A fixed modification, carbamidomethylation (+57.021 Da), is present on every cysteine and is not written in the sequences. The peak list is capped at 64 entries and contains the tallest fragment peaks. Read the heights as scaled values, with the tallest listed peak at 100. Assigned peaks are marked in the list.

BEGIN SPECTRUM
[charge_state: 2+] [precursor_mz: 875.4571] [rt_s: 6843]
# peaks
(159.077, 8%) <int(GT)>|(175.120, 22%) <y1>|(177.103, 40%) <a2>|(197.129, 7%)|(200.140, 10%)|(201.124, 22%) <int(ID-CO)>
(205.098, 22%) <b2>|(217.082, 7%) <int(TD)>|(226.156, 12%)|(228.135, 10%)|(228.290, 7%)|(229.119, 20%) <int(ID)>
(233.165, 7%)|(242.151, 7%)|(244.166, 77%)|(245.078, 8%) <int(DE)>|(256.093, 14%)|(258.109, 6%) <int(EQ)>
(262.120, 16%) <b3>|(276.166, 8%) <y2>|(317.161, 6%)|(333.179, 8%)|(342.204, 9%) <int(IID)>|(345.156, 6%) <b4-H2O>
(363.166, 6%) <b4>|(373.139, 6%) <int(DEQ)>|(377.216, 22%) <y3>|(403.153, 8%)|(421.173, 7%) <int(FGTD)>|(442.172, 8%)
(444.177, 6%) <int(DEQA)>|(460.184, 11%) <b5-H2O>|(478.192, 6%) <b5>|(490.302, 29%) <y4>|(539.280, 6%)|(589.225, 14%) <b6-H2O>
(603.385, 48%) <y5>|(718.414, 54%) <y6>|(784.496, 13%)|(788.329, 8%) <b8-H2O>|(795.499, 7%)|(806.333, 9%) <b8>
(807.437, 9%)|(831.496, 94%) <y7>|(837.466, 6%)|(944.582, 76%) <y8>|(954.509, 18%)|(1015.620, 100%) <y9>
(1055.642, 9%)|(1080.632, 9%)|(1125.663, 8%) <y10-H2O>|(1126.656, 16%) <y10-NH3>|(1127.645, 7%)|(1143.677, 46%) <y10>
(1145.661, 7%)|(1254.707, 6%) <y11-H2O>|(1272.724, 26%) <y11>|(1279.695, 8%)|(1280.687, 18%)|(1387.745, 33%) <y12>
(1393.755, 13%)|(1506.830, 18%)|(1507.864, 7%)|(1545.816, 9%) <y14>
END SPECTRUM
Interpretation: GFGTDEQAIIDILTTR
Certainty: 99%
Also possible: none
Modifications: none | Formula: C76H124N20O27 | Error: +3.0 ppm | Share of listed intensity explained: 71% | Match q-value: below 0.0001 | Source protein: Annexin (778459, Q2F5T7) | Organism: Bombyx mori | Stretches of unproven order: G1-F2

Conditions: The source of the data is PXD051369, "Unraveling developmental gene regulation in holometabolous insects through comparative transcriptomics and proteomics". Organism(s): Bombyx mori. Recorded for this sample: material: whole animal; time: pupa, day 3 post-pupation; stage: pupa. Proteolysis was carried out with trypsin. Fragmentation was carried out by HCD, with Orbitrap Exploris 480 as the instrument.